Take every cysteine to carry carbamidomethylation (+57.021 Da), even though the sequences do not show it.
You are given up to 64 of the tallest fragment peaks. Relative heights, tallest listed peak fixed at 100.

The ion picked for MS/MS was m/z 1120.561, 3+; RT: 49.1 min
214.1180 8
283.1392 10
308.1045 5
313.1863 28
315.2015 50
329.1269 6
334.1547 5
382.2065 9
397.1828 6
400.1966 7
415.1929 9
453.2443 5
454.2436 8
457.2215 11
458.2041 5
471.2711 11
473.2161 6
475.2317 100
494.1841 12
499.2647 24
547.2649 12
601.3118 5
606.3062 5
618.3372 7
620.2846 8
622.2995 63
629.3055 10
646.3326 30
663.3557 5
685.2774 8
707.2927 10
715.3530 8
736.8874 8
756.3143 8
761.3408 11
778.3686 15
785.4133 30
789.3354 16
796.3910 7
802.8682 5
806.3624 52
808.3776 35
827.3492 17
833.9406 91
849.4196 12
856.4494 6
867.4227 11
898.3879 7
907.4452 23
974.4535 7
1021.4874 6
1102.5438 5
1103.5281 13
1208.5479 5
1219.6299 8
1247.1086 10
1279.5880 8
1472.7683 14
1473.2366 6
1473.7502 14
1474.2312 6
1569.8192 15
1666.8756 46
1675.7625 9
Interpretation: QQGTPGQVAPSAEGDQAAPPPGVSYIHITQTEK (highly likely, 90%)
Mods: none
Chemical formula: C145H227N41O51
Explained intensity: 33%
Cleavages seen: 9 of 32
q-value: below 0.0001
Order not fixed by the main ion series: Q1-T4, P5-V8, P10-A18, P21-V23, S24-I26, H27-I28, T29-K33
Peak annotations:
* 283.1392 = int. PGQ
* 382.2065 = int. PGQV
* 397.1828 = b4-H2O
* 415.1929 = b4
* 453.2443 = int. PGQVA
* 601.3118 = y10-H2O²⁺
* 606.3062 = y5
* 736.8874 = y13²⁺
* 785.4133 = y14²⁺
* 796.3910 = b8
* 833.9406 = y15²⁺
* 849.4196 = b9-H2O
* 856.4494 = y7
* 867.4227 = b9
* 1219.6299 = y10
* 1247.1086 = y24²⁺
* 1472.7683 = y13
* 1473.2366 = y29²⁺
* 1473.7502 = y29²⁺ M+1
* 1569.8192 = y14
* 1666.8756 = y15
* 1675.7625 = b18-H2O

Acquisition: Sample from Actinia fragacea. Sample details: material: nematocysts; extract: SDT buffer protein extract, trypsin digest. Enzyme: trypsin. Recorded on Q Exactive HF.